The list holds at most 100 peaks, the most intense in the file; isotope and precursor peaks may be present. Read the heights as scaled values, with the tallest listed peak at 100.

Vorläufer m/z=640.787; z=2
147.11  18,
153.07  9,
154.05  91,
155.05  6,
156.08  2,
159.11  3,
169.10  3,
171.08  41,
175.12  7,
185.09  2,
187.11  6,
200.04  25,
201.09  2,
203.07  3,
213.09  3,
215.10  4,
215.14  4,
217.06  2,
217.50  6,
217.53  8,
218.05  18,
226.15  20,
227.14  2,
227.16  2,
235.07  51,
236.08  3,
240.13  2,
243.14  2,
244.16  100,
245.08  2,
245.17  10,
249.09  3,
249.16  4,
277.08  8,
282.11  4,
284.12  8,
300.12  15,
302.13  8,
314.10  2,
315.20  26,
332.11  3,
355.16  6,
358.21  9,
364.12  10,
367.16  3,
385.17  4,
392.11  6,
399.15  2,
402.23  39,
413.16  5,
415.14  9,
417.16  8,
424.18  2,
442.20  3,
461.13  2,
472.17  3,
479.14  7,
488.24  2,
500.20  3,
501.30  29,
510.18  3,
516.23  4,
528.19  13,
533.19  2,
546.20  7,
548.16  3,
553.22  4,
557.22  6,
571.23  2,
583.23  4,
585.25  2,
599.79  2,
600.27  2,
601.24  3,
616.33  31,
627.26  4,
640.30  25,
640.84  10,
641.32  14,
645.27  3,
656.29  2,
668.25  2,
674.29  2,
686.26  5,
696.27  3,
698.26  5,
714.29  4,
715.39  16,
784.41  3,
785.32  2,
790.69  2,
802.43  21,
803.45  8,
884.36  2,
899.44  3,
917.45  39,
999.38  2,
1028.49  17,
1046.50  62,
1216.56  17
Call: SM(ox)EDSVDVSAPK 0.99
Elemental formula: C51H85N13O23S
Theoretical neutral mass: 1279.5602 Da
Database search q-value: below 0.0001
Protein: Protein AHNAK2 (AHNAK2, Q8IVF2)
Position in protein: 851-862
Order not shown by the fragments: S1-M2
Interpreted peaks: 147.11 (y(1)), 159.11 (int SV-CO), 169.10 (int AP), 171.08 (b(2)-CH4SO), 187.11 (int SV), 203.07 (int DS), 215.10 (int VD), 217.06 (b(2)-H2O), 226.15 (y(2)-H2O), 227.14 (y(2)-NH3), 227.16 (y(2)-H2O isotope), 235.07 (b(2)), 236.08 (b(2) isotope), 244.16 (y(2)), 245.08 (int ED), 245.17 (y(2) isotope), 249.09 (int M(ox)E-CO), 277.08 (int M(ox)E), 284.12 (int DSV-H2O), 300.12 (b(3)-CH4SO), 302.13 (int DSV), 314.10 (int EDS-H2O), 315.20 (y(3)), 332.11 (int EDS), 364.12 (b(3)), 392.11 (int M(ox)ED), 402.23 (y(4)), 415.14 (b(4)-CH4SO), 417.16 (int DSVD), 461.13 (b(4)-H2O), 479.14 (b(4)), 501.30 (y(5)), 548.16 (b(5)-H2O), 601.24 (b(6)-CH4SO), 616.33 (y(6)), 715.39 (y(7)), 784.41 (y(8)-H2O), 802.43 (y(8)), 899.44 (y(9)-H2O), 917.45 (y(9)), 1028.49 (y(10)-H2O), 1046.50 (y(10))

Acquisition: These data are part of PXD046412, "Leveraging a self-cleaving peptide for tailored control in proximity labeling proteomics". Species: Homo sapiens. The study tests a T2A self-cleaving peptide and a non-cleavable mutant as matched controls for TurboID proximity labeling, so that the protein of interest is present in both experimental and control setups. It is applied to find interactors of the glucocorticoid receptor and the SARS-CoV-2 nucleocapsid and NSP7 proteins in doxycycline-inducible human cells. The sample: material: cells; extract: streptavidin pull-down of biotinylated proteins. Digestion enzyme: trypsin. Which instrument? Q Exactive HF. The software merged each recognised isotope cluster into one peak at charge 1.